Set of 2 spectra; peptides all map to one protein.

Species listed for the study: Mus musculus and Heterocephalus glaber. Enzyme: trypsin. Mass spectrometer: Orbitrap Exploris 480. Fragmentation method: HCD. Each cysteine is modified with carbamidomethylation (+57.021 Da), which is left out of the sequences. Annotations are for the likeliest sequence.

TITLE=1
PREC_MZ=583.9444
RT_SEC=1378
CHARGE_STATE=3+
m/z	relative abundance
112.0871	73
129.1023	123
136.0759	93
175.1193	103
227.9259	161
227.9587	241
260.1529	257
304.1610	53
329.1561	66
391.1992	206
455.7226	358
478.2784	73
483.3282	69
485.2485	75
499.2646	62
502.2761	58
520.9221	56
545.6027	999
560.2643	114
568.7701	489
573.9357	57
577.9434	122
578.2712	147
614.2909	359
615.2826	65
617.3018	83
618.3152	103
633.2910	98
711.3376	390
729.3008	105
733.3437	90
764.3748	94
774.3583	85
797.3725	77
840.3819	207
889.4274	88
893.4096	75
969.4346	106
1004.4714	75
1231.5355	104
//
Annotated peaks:
175.1193: y1 +R
260.1529: y4^2 +RTS
391.1992: y6^2 +FD
455.7226: y7^2 +E
568.7701: y9^2 +PE
633.2910: y10^2 +E
545.6027: y14^3
329.1561: b3 +DGR
485.2485: b5 +GV
614.2909: b6 +E
711.3376: b7 +P
840.3819: b8 +E
969.4346: b9 +E
1231.5355: b11 +FD
502.2761: y4-NH3
617.3018: y5-NH3
764.3748: y6-NH3
893.4096: y7-NH3
560.2643: y9-NH3^2
577.9434: precursor-H2O^3
578.2712: precursor-NH3^3
112.0871: imm. R-NH3
Putative peptide: DGRGVEPEEFDRTSR (99%)

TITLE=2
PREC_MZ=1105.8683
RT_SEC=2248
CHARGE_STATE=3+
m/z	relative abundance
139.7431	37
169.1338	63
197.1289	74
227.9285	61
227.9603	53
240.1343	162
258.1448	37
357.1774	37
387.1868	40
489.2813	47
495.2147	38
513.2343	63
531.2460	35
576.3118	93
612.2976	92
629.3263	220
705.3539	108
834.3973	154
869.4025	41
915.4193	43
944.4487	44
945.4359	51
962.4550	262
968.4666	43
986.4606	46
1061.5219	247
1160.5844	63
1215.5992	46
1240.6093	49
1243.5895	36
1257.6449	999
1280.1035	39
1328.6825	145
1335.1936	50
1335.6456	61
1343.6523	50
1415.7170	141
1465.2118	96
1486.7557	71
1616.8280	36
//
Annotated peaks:
489.2813: y4
576.3118: y5 +S
705.3539: y6 +E
834.3973: y7 +E
962.4550: y8 +Q
1061.5219: y9 +V
1160.5844: y10 +V
1257.6449: y11 +P
629.3263: y11^2
1328.6825: y12 +A
1415.7170: y13 +S
1486.7557: y14 +A
1343.6523: y24^2
1465.2118: y27^2 +GSV
258.1448: b3 +GTV
387.1868: b4 +E
531.2460: b6 +GS
1243.5895: b12
915.4193: b17^2
944.4487: y8-H2O
945.4359: y8-NH3
1240.6093: y11-NH3
240.1343: b3-H2O
513.2343: b6-H2O
612.2976: b7-H2O
869.4025: b9-H2O
968.4666: b10-H2O
169.1338: int. PV-CO
197.1289: int. PV
357.1774: int. VQE
Putative peptide: GTVEGSVQEVQEEKEAEASAPVVQEESSINR (99%)

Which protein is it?
PHD finger protein 24 (Phf24, Q80TL4, Mus musculus).

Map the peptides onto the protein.
GTVEGSVQEVQEEKEAEASAPVVQEESSINR (46-76), DGRGVEPEEFDRTSR (84-98).

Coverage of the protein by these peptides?
46 of 400 residues covered (12%).